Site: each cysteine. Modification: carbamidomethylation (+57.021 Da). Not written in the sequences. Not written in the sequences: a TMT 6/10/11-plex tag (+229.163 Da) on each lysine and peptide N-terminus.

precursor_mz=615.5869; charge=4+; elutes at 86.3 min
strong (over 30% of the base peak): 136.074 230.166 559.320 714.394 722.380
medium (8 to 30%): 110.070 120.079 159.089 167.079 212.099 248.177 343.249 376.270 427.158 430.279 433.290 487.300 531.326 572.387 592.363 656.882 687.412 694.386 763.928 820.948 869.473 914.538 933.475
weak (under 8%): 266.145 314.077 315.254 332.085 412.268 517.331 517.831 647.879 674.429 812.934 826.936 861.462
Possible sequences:
1. LSEYPNVDELRNLDLT(-h2o)K (fairly confident, 85%)
PTMs: dehydration on T16
Chemical formula: C104[13C]8H181N25[15N]2O34
Calculated mass: 2458.3473 Da
Share of listed intensity explained: 79%
Cleavages seen: 13 of 16
Organism: Mus musculus
Peak identities:
Y immonium: 136.074
int(PN): 212.099
whole tag: 230.166
a1: 315.254
b1: 343.249
y1: 376.270
b2-H2O: 412.268
b2: 430.279
a3: 531.326
b3: 559.320
y3: 572.387
y8++: 592.363
y9-H2O++: 647.879
y9++: 656.882
y4: 687.412
a4: 694.386
y10++: 714.394
b4: 722.380
y11++: 763.928
y12++: 820.948
y13++: 869.473
y6: 914.538
b6: 933.475

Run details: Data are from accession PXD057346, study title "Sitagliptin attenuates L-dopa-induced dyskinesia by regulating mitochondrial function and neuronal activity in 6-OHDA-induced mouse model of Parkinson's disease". The sample comes from Mus musculus. Sample details: run type: fraction series; material: striatum; mixed conditions: vehicle + L-dopa and sitagliptin + L-dopa; fraction: fraction 01. Digest: trypsin. These are HCD spectra acquired on Orbitrap Exploris 240.